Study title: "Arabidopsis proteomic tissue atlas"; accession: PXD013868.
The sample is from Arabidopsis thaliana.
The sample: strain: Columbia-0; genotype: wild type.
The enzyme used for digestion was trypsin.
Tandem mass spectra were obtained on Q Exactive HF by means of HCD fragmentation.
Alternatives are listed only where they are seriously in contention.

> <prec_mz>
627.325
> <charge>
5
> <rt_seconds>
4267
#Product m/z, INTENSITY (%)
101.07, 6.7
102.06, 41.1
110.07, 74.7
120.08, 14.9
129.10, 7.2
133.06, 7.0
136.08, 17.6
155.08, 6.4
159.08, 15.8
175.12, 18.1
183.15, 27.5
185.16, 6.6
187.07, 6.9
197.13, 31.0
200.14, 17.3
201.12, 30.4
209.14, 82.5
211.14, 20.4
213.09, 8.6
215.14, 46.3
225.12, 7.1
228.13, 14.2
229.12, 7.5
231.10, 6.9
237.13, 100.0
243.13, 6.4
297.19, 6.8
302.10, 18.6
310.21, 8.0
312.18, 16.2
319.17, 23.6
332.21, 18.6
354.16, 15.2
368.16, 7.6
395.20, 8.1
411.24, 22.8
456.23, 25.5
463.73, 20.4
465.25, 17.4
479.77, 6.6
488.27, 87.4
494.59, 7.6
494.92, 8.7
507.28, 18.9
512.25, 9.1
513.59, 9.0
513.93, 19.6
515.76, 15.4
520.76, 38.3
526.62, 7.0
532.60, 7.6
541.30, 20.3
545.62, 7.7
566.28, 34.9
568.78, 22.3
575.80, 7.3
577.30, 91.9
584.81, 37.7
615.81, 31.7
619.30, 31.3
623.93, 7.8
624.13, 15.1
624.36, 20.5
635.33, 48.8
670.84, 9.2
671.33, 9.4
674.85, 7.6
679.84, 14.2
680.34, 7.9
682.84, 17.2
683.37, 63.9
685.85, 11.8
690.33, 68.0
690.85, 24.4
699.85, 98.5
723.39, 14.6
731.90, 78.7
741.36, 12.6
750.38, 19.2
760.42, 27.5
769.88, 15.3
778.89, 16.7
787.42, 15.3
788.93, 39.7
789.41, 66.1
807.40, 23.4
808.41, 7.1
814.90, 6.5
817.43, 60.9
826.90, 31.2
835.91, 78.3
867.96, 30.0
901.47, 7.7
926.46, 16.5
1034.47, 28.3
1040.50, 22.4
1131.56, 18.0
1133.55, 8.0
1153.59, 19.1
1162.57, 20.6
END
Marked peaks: y1 +R (175.12) | y3 +SG (319.17) | y4 +H (456.23) | y5 +Y (619.30) | y6 +A (690.33) | y7(2+) +V (395.20) | y8 +H (926.46) | y8(2+) (463.73) | y9 +N (1040.50) | y9(2+) (520.76) | y10 +I (1153.59) | y10(2+) (577.30) | y12(2+) +LV (683.37) | y13(2+) +P (731.90) | y13(3+) (488.27) | y14(2+) +G (760.42) | y14(3+) (507.28) | y15(2+) +G (788.93) | y16(2+) +G (817.43) | y17(2+) +T (867.96) | b2 +HV (237.13) | b4 +LD (465.25) | b9(2+) (541.30) | b10(2+) +S (584.81) | b11(2+) +T (635.33) | b12(2+) +E (699.85) | b13(2+) +T (750.38) | b14(2+) +G (778.89) | b15(2+) +G (807.40) | b16(2+) +G (835.91) | y9-NH3(2+) (512.25) | y10-NH3(2+) (568.78) | y13-NH3(2+) (723.39) | b3-H2O (332.21) | b10-H2O(2+) (575.80) | b12-H2O(2+) (690.85) | b14-H2O(2+) (769.88) | b16-H2O(2+) (826.90) | a2 (209.14) | p-NH3(5+) (623.93) | internal GP (155.08) | internal TG (159.08) | internal PL-CO (183.15) | internal IN-CO (200.14) | internal SL (201.12) | internal PL (211.14) | internal TE-H2O (213.09) | internal IN (228.13) | internal LD (229.12) | internal TE (231.10) | internal PLV (310.21) | immonium E (102.06) | immonium H (110.07) | immonium Y (136.08) | p-NH3(5+)+i (624.13)
Likeliest peptide: HVLDSLRPYSTETGGGPLVINHVAYHSGR
Conf.: very high
Calculated monoisotopic mass: 3131.5901 Da
Explained intensity: 73%